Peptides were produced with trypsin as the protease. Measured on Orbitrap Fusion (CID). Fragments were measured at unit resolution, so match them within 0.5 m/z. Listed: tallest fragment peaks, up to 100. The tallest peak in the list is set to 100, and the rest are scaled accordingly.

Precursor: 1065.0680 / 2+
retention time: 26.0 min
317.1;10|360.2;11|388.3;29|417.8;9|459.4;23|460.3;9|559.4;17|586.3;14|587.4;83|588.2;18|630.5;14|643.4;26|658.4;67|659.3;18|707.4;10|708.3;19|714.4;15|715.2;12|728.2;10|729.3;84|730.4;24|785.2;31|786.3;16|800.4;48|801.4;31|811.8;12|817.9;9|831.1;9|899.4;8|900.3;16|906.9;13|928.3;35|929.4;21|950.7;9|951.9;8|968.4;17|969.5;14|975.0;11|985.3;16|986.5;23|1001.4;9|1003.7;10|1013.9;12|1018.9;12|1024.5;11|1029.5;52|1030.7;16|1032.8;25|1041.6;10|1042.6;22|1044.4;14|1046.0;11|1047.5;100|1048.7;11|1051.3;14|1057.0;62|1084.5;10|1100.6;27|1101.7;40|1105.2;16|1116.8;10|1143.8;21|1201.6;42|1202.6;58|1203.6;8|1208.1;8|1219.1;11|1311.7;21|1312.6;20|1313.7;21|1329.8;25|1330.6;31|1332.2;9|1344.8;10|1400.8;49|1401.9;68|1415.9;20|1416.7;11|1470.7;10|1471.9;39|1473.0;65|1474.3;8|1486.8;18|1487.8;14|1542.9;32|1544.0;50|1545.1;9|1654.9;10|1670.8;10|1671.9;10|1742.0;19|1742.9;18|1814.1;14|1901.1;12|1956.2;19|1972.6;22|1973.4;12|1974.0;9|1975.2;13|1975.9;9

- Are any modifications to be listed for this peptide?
  Yes. To report: a TMT 6/10/11-plex tag on the N-terminus and acetylation on K16.

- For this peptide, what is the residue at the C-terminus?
  Arginine, symbol R.

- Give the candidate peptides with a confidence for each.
  (+229.16)-SAAQAAAQTNSNAAGK(+42.01)QLR
Probability correct: 0.99

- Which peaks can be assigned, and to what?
  317.1 = b1, 360.2 = a2, 388.3 = b2, 459.4 = b3, 460.3 = b3 isotope, 559.4 = a4, 586.3 = y4, 587.4 = b4, 588.2 = b4 isotope, 630.5 = a5, 643.4 = y5, 658.4 = b5, 659.3 = b5 isotope, 714.4 = y6, 729.3 = b6, 730.4 = b6 isotope, 785.2 = y7, 786.3 = y7 isotope, 800.4 = b7, 801.4 = b7 isotope, 899.4 = y8, 928.3 = b8, 929.4 = b8 isotope, 986.5 = y9, 1029.5 = b9, 1057.0 = precursor-17^2, 1100.6 = y10, 1143.8 = b10, 1201.6 = y11, 1311.7 = y12-18, 1312.6 = y12-18 isotope, 1329.8 = y12, 1344.8 = b12, 1400.8 = y13, 1471.9 = y14, 1486.8 = b14, 1487.8 = b14 isotope, 1542.9 = y15, 1544.0 = b15, 1545.1 = b15 isotope, 1670.8 = y16, 1671.9 = y16 isotope, 1742.0 = y17, 1742.9 = y17 isotope

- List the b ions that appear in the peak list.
  b1, b2, b3, b4, b5, b6, b7, b8, b9, b10, b12, b14 and b15.

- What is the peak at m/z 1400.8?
  m/z 1400.8: y13, the last 13 residues (AQTNSNAAGKQLR), charge 1+.